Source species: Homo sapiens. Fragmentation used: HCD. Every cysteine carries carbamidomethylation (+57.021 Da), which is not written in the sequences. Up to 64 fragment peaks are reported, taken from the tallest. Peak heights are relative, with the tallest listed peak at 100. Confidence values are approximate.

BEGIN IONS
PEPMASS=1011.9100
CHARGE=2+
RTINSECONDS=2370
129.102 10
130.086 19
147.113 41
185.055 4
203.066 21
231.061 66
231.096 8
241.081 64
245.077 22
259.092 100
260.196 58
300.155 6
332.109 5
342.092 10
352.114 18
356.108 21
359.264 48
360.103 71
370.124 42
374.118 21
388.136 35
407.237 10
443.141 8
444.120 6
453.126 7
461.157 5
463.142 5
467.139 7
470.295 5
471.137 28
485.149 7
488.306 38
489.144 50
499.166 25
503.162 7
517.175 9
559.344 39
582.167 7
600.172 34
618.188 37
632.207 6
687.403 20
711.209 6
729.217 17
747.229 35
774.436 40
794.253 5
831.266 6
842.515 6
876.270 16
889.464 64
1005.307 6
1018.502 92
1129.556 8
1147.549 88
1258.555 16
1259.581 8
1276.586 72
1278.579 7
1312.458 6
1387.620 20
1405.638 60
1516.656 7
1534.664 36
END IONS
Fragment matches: 147.113 = y1; 260.196 = y2; 359.264 = y3; 488.306 = y4; 559.344 = y5; 687.403 = y6; 774.436 = y7; 889.464 = y8; 1018.502 = y9; 1147.549 = y10; 1276.586 = y11; 1405.638 = y12; 1534.664 = y13; 231.061 = b2; 360.103 = b3; 489.144 = b4; 618.188 = b5; 747.229 = b6; 876.270 = b7; 1005.307 = b8; 129.102 = y1-H2O; 130.086 = y1-NH3; 470.295 = y4-H2O; 1387.620 = y12-H2O; 1516.656 = y13-H2O; 342.092 = b3-H2O; 471.137 = b4-H2O; 600.172 = b5-H2O; 729.217 = b6-H2O; 203.066 = a2; 332.109 = a3; 231.096 = int(EE-CO); 241.081 = int(EE-H2O); 245.077 = int(DE); 259.092 = int(EE); 300.155 = int(AEV); 356.108 = int(DEE-H2O); 370.124 = int(EEE-H2O); 374.118 = int(DEE); 388.136 = int(EEE); 503.162 = int(DEEE); 517.175 = int(EEEE)
Best candidate: DDEEEEEEEDSQAEVLK
Posterior probability: 99%
Runners-up: -
Mods: none
Elemental formula: C80H123N19O42
Theoretical neutral mass: 2021.8073 Da
Share of listed intensity explained: 89%
Backbone bonds with an ion: 15 of 16
Order not shown by the fragments: none